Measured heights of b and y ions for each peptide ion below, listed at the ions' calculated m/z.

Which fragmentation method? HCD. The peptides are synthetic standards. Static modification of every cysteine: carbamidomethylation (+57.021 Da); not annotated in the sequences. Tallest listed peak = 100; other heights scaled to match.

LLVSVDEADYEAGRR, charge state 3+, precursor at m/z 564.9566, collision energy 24
227.1754	24	b2
326.2438	3	b3
376.1959	1	y6++
533.7493	3	y9++
591.2627	7	y10++
627.3712	10	b6
640.7969	8	y11++
684.3129	49	y12++
733.8472	100	y13++
751.3846	1	y6
790.3892	9	y14++

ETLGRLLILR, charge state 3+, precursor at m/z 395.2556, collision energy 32
175.1190	20	y1
231.0975	1	b2
288.2030	17	y2
392.2818	3	y6++
401.2871	33	y3
420.7925	100	y7++
477.3346	61	y8++
514.3712	13	y4
527.8584	14	y9++
627.4552	8	y5

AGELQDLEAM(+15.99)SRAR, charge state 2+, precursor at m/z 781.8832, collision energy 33
129.0659	19	b2
175.1190	44	y1
246.1561	15	y2
258.1085	85	b3
371.1925	35	b4
402.2572	7	y3
475.2478	100	y8++
489.2892	15	y4
499.2511	14	b5
532.7613	6	y9++
596.7906	6	y10++
614.2780	31	b6
653.3326	28	y11++
707.3617	43	y6
717.8539	4	y12++
727.3621	21	b7
746.3646	3	y13++
836.4043	3	y7
856.4047	12	b8
927.4418	7	b9
949.4884	11	y8
1064.5153	6	y9
1192.5739	4	y10
1317.6104	4	b12
1388.6475	6	b13

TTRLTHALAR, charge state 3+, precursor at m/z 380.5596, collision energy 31
175.1190	29	y1
203.1026	2	b2
246.1561	17	y2
284.1717	17	y5++
287.1714	2	b5++
334.6956	3	y6++
355.7008	20	b6++
359.2037	8	b3
359.2401	45	y3
391.2194	6	b7++
430.2773	100	y4
469.2881	5	y8++
472.2878	8	b4
519.8120	12	y9++
567.3362	13	y5
573.3355	39	b5
668.3839	4	y6
710.3944	5	b6
781.4679	3	y7